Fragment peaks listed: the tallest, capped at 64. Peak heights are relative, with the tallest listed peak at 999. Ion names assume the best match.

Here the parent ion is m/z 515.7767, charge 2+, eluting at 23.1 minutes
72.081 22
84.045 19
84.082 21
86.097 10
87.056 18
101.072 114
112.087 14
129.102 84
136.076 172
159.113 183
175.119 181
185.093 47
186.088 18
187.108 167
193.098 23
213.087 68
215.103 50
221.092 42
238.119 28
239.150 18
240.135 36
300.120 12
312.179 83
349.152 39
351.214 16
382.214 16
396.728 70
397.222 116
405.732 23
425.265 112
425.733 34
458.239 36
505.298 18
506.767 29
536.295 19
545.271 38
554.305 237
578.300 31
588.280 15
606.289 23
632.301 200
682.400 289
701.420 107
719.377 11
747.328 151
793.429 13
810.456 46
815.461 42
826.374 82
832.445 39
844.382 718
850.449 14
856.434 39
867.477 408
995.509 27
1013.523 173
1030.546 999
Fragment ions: 175.119 is y1 +R | 312.179 is y2 +H | 425.265 is y3 +I | 554.305 is y4 +E | 682.400 is y5 +K | 810.456 is y6 +Q | 405.732 is y6 2+ | 867.477 is y7 +G | 221.092 is b2 +YG | 349.152 is b3 +Q | 606.289 is b5 +KE | 719.377 is b6 +I | 856.434 is b7 +H | 536.295 is y4-H2O | 793.429 is y6-NH3 | 396.728 is y6-H2O 2+ | 397.222 is y6-NH3 2+ | 850.449 is y7-NH3 | 425.733 is y7-NH3 2+ | 588.280 is b5-H2O | 193.098 is a2 | 506.767 is parent-H2O 2+ | 1030.546 is parent | 84.045 is Imm-E-H2O | 84.082 is Imm-K-NH3 | 86.097 is Imm-L/I | 101.072 is Imm-Q | 112.087 is Imm-R-NH3 | 136.076 is Imm-Y
Call: YGQKEIHR (confident, 99%)
Modifications: none
Formula: C45H71N15O13
Monoisotopic mass: 1029.5356 Da
Error: +3.2 ppm
Intensity explained: 57%
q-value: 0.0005
Observed mass: 1029.539 Da
Order taken from the database: none

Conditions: Sample: Homo sapiens. Recorded for this sample: extract: MHC class I immunoprecipitated peptides. The peptides were not produced by a protease digestion step. The data come from orbitrap.